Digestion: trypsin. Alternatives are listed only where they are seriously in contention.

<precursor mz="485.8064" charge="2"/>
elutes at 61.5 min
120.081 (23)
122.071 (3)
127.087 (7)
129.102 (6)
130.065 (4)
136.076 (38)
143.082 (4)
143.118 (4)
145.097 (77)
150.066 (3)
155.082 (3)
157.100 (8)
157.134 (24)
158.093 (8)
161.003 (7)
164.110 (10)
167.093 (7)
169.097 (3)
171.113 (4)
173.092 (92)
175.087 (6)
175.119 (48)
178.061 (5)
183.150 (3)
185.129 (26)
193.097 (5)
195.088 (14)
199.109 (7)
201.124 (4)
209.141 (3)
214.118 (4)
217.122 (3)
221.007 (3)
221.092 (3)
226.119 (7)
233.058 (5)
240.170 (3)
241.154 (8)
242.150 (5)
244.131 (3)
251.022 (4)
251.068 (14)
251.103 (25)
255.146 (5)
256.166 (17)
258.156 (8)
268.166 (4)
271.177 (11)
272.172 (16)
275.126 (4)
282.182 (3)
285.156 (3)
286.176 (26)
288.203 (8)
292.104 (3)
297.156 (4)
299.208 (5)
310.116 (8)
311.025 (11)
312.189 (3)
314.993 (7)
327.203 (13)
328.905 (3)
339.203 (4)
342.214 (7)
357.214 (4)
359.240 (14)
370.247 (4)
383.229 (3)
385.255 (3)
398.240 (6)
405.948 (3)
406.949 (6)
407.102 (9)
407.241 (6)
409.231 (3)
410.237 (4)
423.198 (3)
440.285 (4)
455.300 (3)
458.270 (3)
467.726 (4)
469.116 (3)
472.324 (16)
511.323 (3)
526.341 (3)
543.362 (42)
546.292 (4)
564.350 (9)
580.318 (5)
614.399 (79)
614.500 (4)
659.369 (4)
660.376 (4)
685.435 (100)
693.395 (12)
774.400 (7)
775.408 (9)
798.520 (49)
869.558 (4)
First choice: TALAAALALR
Estimated probability: 99%
Close rivals: none
Modifications: none
Mass error: +1.2 ppm
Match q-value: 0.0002
Protein: Vesicle-fusing ATPase (PTSG_11682, F2TYA0)
Location: 407-416
Species: Salpingoeca rosetta
Residues whose order the peaks leave open: none
Explained peaks:
685.44: y7
173.09: b2
614.40: y6
145.10: a2
798.52: y8
175.12: y1
543.36: y5
185.13: int(AL)
286.18: b3
157.13: int(AL-CO)
256.17: int(ALA)
472.32: y4
359.24: y3
327.20: int(ALAA)
271.18: y2-NH3
288.20: y2
158.09: y1-NH3
342.21: y3-NH3
410.24: b5-H2O
214.12: int(AAA)
268.17: b3-H2O
357.21: b4
339.20: b4-H2O
143.08: int(AA)
869.56: y9
155.08: b2-H2O
455.30: y4-NH3